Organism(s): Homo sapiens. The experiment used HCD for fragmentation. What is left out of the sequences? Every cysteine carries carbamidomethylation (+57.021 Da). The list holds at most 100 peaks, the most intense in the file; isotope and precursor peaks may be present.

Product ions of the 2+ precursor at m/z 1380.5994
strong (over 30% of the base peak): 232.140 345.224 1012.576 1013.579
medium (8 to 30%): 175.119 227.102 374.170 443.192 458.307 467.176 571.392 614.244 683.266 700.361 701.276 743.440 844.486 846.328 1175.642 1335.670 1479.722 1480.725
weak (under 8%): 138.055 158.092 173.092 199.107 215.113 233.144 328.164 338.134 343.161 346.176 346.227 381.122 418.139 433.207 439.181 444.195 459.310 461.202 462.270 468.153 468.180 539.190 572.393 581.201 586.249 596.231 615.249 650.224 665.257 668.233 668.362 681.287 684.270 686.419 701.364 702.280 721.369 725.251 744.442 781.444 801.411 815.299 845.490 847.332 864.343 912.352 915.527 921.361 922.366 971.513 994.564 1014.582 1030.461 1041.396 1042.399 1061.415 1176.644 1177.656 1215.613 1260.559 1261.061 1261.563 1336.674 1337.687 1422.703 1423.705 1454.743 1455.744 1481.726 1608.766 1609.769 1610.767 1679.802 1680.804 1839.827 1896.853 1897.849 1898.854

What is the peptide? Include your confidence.
[Gln->pyro-Glu]-QEPEFSYGCAEGSCYPATGDLLIGR [confident, 99%]

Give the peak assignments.
158.092 -> y1-NH3 | 173.092 -> internal AT | 175.119 -> y1 | 199.107 -> internal EP-CO | 215.113 -> y2-NH3 | 227.102 -> internal EP | 232.140 -> y2 | 233.144 -> y2 M+1 | 338.134 -> b3 | 345.224 -> y3 | 346.227 -> y3 M+1 | 374.170 -> internal PEF | 381.122 -> internal YGC | 418.139 -> internal GCAE | 433.207 -> internal YPAT | 439.181 -> a4 | 458.307 -> y4 | 459.310 -> y4 M+1 | 461.202 -> internal PEFS | 467.176 -> b4 | 468.153 -> internal SYGC | 468.180 -> b4 M+1 | 571.392 -> y5 | 572.393 -> y5 M+1 | 586.249 -> a5 | 596.231 -> b5-H2O | 614.244 -> b5 | 615.249 -> b5 M+1 | 681.287 -> internal PEFSYG | 683.266 -> b6-H2O | 684.270 -> b6-H2O M+1 | 686.419 -> y6 | 701.276 -> b6 | 702.280 -> b6 M+1 | 743.440 -> y7 | 744.442 -> y7 M+1 | 844.486 -> y8 | 845.490 -> y8 M+1 | 846.328 -> b7-H2O | 847.332 -> b7-H2O M+1 | 864.343 -> b7 | 915.527 -> y9 | 921.361 -> b8 | 922.366 -> b8 M+1 | 994.564 -> y10-H2O | 1012.576 -> y10 | 1013.579 -> y10 M+1 | 1014.582 -> y10 M+2 | 1030.461 -> y19 2+ | 1175.642 -> y11 | 1176.644 -> y11 M+1 | 1177.656 -> y11 M+2 | 1260.559 -> y23 2+ | 1261.061 -> y23 2+ M+1 | 1261.563 -> y23 2+ M+2 | 1335.670 -> y12 | 1336.674 -> y12 M+1 | 1337.687 -> y12 M+2 | 1422.703 -> y13 | 1423.705 -> y13 M+1 | 1479.722 -> y14 | 1480.725 -> y14 M+1 | 1481.726 -> y14 M+2 | 1608.766 -> y15 | 1609.769 -> y15 M+1 | 1610.767 -> y15 M+2 | 1679.802 -> y16 | 1680.804 -> y16 M+1 | 1839.827 -> y17 | 1896.853 -> y18 | 1897.849 -> y18 M+1 | 1898.854 -> y18 M+2

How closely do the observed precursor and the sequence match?
The deviation from the calculated m/z of 1380.5994 is 0.0 ppm.